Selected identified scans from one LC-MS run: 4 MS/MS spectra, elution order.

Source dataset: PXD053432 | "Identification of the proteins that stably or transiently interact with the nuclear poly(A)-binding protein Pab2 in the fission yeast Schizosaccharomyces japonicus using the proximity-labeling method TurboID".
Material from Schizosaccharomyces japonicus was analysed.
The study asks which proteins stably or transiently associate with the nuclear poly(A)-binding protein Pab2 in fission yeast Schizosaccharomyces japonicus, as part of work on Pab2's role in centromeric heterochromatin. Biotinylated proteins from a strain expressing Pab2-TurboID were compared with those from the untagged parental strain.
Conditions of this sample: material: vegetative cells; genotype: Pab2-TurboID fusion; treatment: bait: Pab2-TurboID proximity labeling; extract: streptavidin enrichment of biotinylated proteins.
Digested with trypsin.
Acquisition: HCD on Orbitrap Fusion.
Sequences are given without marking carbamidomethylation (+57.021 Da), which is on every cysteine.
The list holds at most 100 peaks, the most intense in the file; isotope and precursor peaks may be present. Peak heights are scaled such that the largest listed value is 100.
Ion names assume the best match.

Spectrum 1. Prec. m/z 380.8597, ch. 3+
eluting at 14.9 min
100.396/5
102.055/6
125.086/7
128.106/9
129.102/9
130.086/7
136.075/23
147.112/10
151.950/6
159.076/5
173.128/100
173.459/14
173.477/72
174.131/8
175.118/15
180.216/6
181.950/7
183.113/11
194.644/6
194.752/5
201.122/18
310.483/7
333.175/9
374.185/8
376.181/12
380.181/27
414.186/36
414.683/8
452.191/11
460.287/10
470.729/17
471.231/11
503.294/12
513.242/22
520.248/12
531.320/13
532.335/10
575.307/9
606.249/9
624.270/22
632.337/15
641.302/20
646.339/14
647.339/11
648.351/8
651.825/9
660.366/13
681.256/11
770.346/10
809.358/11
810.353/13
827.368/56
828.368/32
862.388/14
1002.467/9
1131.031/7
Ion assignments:
y(1)	147.112
y(3)	376.181
y(4)	513.242
y(5)	641.302
y(6)	770.346
y(7)	827.368
y(7)++	414.186
y(8)++	470.729
b(2)	201.122
y(1)-H2O	129.102
y(1)-NH3	130.086
y(5)-NH3	624.270
y(7)-H2O	809.358
y(7)-NH3	810.353
b(2)-H2O	183.113
a(2)	173.128
int. GEQH	452.191
immonium E	102.055
a(2) M+1	174.131
y(8)++ M+1	471.231
y(7) M+1	828.368
Best match: SILGEQHNDK (confidence 0.99)
Modified residues: none
Share of listed intensity explained: 51%
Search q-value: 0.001
Stretches of unproven order: S1-I2, N8-D9

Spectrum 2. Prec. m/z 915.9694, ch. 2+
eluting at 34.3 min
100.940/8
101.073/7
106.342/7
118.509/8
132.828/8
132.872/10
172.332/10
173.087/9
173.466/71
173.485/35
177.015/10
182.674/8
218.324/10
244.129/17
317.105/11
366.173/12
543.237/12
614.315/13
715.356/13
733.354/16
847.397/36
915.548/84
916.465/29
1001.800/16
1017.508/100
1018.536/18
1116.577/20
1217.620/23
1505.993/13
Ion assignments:
y(6)	733.354
y(7)	847.397
y(9)	1017.508
y(10)	1116.577
y(11)	1217.620
b(3)	244.129
b(6)	614.315
b(7)	715.356
Best match: SGVLQETVGLNNQTQSR (confidence 0.90)
Modified residues: none
Share of listed intensity explained: 37%
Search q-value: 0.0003
Stretches of unproven order: S1-V3, L4-E6, G9-L10, N12-R17

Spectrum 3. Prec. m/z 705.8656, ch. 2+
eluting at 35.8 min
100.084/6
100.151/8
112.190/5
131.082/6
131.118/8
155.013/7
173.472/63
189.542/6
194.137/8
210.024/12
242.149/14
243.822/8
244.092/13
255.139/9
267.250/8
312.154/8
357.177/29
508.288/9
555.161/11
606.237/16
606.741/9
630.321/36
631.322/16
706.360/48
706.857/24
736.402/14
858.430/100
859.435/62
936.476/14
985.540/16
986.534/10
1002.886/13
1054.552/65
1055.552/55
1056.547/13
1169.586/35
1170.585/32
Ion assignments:
y(8)	858.430
y(10)	1054.552
y(11)	1169.586
b(2)	242.149
b(3)	357.177
int. QD	244.092
int. DPV	312.154
y(8) M+1	859.435
y(10) M+1	1055.552
y(10) M+2	1056.547
y(11) M+1	1170.585
Best match: LQDPVPSDIEAAR (confidence 0.90)
Modified residues: none
Share of listed intensity explained: 52%
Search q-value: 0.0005
Stretches of unproven order: L1-Q2, P4-V5, P6-R13

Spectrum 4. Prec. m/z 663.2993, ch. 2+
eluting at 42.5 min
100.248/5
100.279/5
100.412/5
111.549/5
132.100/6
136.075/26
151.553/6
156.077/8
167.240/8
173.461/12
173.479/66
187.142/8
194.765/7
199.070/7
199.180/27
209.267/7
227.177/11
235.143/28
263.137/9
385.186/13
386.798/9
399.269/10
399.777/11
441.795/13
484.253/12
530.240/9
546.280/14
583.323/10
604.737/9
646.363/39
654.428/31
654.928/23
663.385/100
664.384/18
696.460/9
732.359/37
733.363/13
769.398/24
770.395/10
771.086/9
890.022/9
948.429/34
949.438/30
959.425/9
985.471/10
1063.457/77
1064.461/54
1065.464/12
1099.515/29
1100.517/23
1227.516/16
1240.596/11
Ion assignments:
y(4)	546.280
y(5)	732.359
y(7)	948.429
y(8)	1063.457
b(2)	263.137
a(2)	235.143
immonium Y	136.075
y(5) M+1	733.363
y(7) M+1	949.438
y(8) M+1	1064.461
y(8) M+2	1065.464
Best match: VYDSEWNWAR (confidence 0.90)
Modified residues: none
Share of listed intensity explained: 34%
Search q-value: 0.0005
Stretches of unproven order: V1-Y2, S4-E5, N7-R10